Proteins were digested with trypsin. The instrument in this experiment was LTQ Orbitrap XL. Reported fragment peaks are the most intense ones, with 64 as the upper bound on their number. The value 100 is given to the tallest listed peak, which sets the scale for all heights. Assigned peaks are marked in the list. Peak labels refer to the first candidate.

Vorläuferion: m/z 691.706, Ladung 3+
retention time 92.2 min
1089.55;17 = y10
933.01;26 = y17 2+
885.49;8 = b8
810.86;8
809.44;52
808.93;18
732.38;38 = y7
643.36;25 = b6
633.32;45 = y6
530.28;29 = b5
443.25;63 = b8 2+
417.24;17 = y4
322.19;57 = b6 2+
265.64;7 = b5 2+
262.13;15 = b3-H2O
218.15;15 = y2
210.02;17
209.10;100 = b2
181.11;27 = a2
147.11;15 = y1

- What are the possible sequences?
    HAAHILIEVNDKVTDAQAK	secure, 99%